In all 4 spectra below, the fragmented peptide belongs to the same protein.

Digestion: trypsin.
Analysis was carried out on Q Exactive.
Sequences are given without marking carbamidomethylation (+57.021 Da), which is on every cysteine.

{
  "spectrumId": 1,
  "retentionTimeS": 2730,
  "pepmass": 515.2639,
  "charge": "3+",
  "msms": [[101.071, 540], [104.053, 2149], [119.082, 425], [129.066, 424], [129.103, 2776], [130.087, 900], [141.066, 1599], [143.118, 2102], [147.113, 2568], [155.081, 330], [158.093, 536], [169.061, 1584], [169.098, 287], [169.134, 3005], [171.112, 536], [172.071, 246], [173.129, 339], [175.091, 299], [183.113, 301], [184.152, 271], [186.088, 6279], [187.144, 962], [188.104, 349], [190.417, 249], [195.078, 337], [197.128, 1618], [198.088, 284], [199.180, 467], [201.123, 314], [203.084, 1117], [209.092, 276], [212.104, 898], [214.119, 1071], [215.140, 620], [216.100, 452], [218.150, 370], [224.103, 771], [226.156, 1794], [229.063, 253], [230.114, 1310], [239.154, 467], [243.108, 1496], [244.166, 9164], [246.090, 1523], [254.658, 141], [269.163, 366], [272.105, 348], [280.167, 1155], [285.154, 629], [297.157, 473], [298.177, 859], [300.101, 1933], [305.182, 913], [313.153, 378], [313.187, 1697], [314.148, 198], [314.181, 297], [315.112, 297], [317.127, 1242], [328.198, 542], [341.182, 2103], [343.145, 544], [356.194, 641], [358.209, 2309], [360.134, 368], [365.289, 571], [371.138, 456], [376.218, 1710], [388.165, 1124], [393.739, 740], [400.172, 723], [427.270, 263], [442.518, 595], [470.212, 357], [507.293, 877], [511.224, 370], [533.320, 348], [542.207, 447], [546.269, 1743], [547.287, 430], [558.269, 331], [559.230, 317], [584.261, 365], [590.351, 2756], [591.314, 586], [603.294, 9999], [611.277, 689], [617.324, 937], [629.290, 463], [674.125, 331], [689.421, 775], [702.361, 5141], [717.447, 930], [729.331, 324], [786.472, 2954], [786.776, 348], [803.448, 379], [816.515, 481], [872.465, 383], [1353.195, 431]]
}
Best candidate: ANMAVGGAGIVGGMNPK (confidence 0.99)
Annotation:
internal-GA-CO	101.071
imm(M)	104.053
internal-GA	129.066
y1-H2O	129.103
y1-NH3	130.087
internal-AV-CO	143.118
y1	147.113
a2	158.093
b2-NH3	169.061
internal-AV	171.112
internal-MA-CO	175.091
b2	186.088
internal-MA	203.084
internal-NP	212.104
internal-VGG	214.119
y2-H2O	226.156
internal-GGAG	243.108
y2	244.166
internal-NM	246.090
internal-AVGG	285.154
b3-NH3	300.101
b3	317.127
y3-NH3	341.182
internal-MNP	343.145
y3	358.209
internal-GGMN	360.134
b4-NH3	371.138
b4	388.165
b5-NH3	470.212
y5	546.269
y6	603.294
y7	702.361
b9	729.331
y9	872.465

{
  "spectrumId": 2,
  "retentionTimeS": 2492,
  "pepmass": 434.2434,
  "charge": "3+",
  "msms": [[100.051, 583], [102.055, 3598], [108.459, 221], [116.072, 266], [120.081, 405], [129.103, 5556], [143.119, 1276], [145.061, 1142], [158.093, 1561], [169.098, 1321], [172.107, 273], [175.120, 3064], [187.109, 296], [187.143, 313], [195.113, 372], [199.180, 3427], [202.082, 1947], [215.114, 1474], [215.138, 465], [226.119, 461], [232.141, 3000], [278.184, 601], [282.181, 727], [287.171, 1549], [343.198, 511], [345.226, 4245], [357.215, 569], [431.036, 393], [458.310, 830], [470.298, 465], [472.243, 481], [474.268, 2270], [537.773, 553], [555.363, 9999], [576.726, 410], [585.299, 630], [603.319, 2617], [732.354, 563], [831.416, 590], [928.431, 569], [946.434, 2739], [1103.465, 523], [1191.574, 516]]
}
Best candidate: LIKDVEEEIGR (confidence 0.99)
Annotation:
imm(E)	102.055
y1-NH3	158.093
y1	175.120
a2	199.180
y2-NH3	215.114
y2	232.141
internal-KDV	343.198
y3	345.226
internal-IKD	357.215
b4	470.298
internal-KDVE	472.243
y4	474.268
y9++	537.773
y5-H2O	585.299
y6	732.354
y7	831.416
y8-H2O	928.431

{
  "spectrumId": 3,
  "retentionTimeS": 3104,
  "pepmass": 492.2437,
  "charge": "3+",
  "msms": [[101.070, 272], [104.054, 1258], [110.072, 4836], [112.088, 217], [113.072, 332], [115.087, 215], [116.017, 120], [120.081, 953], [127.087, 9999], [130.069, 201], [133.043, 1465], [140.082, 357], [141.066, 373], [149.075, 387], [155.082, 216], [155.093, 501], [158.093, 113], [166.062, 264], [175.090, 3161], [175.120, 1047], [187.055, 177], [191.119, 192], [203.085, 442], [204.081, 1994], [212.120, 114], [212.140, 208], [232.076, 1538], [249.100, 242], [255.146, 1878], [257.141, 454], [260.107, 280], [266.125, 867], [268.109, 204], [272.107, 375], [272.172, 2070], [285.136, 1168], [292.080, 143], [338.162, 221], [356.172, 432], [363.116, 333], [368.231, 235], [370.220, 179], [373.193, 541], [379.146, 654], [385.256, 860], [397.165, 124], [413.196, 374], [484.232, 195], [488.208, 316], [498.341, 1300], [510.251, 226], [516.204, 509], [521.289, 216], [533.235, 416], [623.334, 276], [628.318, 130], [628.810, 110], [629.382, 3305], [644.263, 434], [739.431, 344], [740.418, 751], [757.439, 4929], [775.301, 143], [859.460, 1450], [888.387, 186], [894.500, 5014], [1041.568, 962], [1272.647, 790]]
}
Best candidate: AMCAFHQMLLPR (confidence 0.99)
Annotation:
imm(Q)	101.070
imm(M)	104.054
imm(H)	110.072
imm(R-NH3)	112.088
imm(F)	120.081
imm(C(cam))	133.043
y1-NH3	158.093
a2	175.090
y1	175.120
b2	203.085
internal-CA-CO	204.081
internal-CA	232.076
y2-NH3	255.146
internal-FH-CO	257.141
internal-QM	260.107
internal-HQ	266.125
y2	272.172
internal-FH	285.136
internal-MC	292.080
internal-AFH	356.172
b3	363.116
y3-NH3	368.231
internal-QML	373.193
internal-CAF	379.146
y3	385.256
internal-HQM	397.165
internal-FHQ	413.196
internal-AFHQ	484.232
y4	498.341
internal-HQML	510.251
internal-CAFH	516.204
y8++	521.289
y5	629.382
y6-NH3	740.418
y6	757.439
y7	894.500
y8	1041.568
y10	1272.647

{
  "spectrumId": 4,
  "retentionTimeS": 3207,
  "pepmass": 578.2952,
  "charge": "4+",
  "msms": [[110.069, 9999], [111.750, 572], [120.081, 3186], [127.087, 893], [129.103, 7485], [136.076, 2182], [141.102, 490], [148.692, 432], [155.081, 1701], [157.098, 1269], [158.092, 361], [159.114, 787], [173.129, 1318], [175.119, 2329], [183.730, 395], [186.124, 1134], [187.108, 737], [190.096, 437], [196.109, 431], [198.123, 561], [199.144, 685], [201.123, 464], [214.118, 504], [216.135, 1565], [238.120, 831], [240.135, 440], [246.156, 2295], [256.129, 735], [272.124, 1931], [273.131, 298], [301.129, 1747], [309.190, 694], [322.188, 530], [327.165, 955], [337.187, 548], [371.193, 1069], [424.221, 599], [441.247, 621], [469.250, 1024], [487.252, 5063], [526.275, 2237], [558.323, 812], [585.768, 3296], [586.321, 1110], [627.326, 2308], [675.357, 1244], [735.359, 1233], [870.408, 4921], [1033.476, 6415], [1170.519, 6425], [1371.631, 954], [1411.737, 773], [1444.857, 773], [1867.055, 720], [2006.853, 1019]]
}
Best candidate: SKGVDVPGTVSIHYNETGFFR (confidence 0.98)
Annotation:
imm(H)	110.069
imm(F)	120.081
internal-PG-CO	127.087
internal-GV-CO	129.103
imm(Y)	136.076
internal-PG	155.081
internal-GV	157.098
y1-NH3	158.092
internal-VS-CO	159.114
internal-TV-CO	173.129
y1	175.119
internal-KG	186.124
internal-VS	187.108
b2-H2O	198.123
internal-TV	201.123
b2	216.135
b3-NH3	256.129
internal-GVD	272.124
internal-HY	301.129
y2	322.188
internal-GVDV	371.193
y3	469.250
b5	487.252
y4	526.275
a6	558.323
y9++	585.768
b6	586.321
y5	627.326
y12++	735.359
y7	870.408
y8	1033.476
y9	1170.519

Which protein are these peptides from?
Glutaconyl-CoA decarboxylase subunit alpha (HMPREF9195_01433, A0AA87TER5, Treponema medium).

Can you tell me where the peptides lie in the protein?
LIKDVEEEIGR (30-40), ANMAVGGAGIVGGMNPK (211-227), SKGVDVPGTVSIHYNETGFFR (245-265), AMCAFHQMLLPR (563-574).

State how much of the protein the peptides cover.
61/585 residues (10%).